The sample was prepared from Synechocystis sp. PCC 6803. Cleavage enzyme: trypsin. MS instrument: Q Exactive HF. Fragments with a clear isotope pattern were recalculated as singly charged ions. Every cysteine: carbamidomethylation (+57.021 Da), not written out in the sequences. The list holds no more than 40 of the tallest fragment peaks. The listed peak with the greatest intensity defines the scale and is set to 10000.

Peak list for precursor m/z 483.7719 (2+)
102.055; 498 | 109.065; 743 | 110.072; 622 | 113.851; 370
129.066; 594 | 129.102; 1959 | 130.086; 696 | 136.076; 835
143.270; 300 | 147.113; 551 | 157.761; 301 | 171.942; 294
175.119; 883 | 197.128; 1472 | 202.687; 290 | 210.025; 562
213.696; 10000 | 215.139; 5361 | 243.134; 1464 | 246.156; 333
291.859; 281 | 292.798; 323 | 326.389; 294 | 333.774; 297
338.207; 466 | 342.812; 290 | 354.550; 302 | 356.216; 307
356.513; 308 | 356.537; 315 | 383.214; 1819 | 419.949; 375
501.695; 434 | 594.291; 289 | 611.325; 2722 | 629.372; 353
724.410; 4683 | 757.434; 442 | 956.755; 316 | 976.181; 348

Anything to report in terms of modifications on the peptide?
None to report.

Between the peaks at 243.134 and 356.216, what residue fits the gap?
A gap of 113.082 fits leucine or isoleucine (L/I), residue mass 113.084.

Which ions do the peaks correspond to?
{"a(2)": 215.14, "y(6)": 724.41, "y(5)": 611.33, "y(3)": 383.21, "b(2)": 243.13, "y(1)": 175.12, "imm(H)": 110.07, "a(1)": 102.06, "b(3)-H2O": 338.21, "y(2)": 246.16, "b(3)": 356.22}

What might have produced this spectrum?
EILEVHAR
Confidence: very strong
Next best: none in contention

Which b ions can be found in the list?
b2 and b3.

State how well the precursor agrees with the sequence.
Referenced to the computed m/z of 483.7720, the error is -0.2 ppm.